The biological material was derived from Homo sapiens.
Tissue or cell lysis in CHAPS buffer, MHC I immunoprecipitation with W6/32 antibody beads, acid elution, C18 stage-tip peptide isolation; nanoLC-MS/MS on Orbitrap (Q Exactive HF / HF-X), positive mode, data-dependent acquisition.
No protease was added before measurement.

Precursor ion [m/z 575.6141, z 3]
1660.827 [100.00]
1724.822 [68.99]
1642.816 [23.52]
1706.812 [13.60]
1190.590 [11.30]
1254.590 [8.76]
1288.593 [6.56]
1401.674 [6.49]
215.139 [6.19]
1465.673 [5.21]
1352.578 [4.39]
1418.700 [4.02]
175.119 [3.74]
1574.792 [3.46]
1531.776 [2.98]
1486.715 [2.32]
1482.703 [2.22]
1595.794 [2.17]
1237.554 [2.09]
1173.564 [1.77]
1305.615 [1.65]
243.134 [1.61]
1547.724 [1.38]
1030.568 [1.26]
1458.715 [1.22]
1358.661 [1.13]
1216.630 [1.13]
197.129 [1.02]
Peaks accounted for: 175.119 is y1 +R | 1254.590 is y10 | 1482.703 is y12 +ID | 1595.794 is y13 +I | 243.134 is b2 +EI | 1190.590 is y10-CH4SO | 1237.554 is y10-NH3 | 1305.615 is y11-CH4SO | 1418.700 is y12-CH4SO | 1465.673 is y12-NH3 | 1486.715 is b13-CH4SO | 215.139 is a2 | 1724.822 is precursor
Best hit: EIIDSSTRRM(+15.99)ESER - 90%
Mods: oxidation on M10; Monoisotopic mass: 1723.8159 Da; Matched intensity: 41%; Backbone bonds with an ion: 4 of 13; Protein: Dual serine/threonine and tyrosine protein kinase (DSTYK, Q6XUX3); Neutral mass: 1723.820 Da; Stretches of unproven order: I3-D4, S5-E13